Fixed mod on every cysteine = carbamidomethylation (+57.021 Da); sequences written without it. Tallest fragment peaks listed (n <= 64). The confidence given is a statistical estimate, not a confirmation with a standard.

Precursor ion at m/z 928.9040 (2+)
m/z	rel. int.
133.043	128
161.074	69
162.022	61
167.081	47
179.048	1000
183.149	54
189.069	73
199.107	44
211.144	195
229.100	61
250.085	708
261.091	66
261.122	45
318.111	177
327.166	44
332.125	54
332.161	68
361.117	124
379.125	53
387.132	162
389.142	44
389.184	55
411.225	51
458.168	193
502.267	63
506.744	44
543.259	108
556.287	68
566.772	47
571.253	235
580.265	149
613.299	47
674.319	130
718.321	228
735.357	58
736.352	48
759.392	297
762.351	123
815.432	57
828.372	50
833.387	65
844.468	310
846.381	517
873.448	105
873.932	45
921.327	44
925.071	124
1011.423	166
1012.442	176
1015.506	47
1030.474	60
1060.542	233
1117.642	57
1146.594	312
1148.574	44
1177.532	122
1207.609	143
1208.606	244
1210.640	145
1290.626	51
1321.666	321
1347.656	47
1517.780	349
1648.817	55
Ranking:
1) CPEALFQPSFLGMEAC, 99%
Molecular formula: C81H121N19O25S3
Theoretical neutral mass: 1855.7943 Da
Bond coverage: 12 of 15
Species: Nezara viridula
Neutral mass: 1855.793 Da
Peptide ends: one end was not made by the enzyme
Stretches of unproven order: C1-E3, P8-S9
Ions assigned:
| m/z | ion |
|---|---|
| 179.05 | y1 |
| 250.09 | y2 |
| 379.13 | y3 |
| 1011.42 | y9 |
| 387.13 | b3 |
| 458.17 | b4 |
| 571.25 | b5 |
| 718.32 | b6 |
| 846.38 | b7 |
| 1030.47 | b9 |
| 1177.53 | b10 |
| 1290.63 | b11 |
| 1347.66 | b12 |
| 361.12 | y3-H2O |
| 828.37 | b7-H2O |
| 1012.44 | b9-H2O |
| 133.04 | a1 |
| 543.26 | a5 |
| 161.07 | int(GM-CO) |
| 189.07 | int(GM) |
| 261.09 | int(ME) |
| 318.11 | int(GME) |
| 332.13 | int(MEA) |
| 332.16 | int(PSF) |
| 411.23 | int(PEAL) |
| 502.27 | int(PSFLG) |

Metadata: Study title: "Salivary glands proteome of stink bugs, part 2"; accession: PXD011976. In terms of species, the sample is from Nezara viridula. Experimental condition: material: salivary glands; sex and stage: mature female; extract: soluble protein extract, trypsin digest. Digestion was done with trypsin. Mass spectrometer used: Q Exactive Plus.